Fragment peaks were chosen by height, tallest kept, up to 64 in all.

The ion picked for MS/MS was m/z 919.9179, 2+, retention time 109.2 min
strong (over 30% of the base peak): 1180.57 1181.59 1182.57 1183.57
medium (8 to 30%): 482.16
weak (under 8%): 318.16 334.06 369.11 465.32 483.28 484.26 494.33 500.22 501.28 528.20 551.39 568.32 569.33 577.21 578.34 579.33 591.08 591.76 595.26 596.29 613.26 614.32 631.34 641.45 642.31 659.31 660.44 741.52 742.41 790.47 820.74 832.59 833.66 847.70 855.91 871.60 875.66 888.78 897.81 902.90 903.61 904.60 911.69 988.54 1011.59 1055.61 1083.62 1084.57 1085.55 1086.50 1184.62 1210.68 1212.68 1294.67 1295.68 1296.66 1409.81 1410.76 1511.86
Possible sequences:
1. [Formyl]-ISETSLPPDMYEC[Carbamidomethyl]LR | unlikely, 25%
2. IS[Formyl]ETSLPPDMYEC[Carbamidomethyl]LR | unlikely, 10%
Observed mass: 1837.821 Da
Peak identities (first sequence):
y9 1180.57
b6-H2O 641.45
b6 659.31
b5-H2O 528.20
y4 577.21
a6 631.34
y12^2+ 741.52

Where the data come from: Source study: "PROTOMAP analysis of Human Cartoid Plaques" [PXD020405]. Material from Homo sapiens was analysed. Sample conditions: material: carotid atherosclerotic plaque tissue; clinical group: carotid atherosclerosis; method: SDS-PAGE in-gel tryptic digest, label-free LC-MS/MS; fraction: gel band 9. The protease used was trypsin. MS2 fragmentation method: CID. Low-resolution MS/MS; allow 0.5 m/z on fragment masses.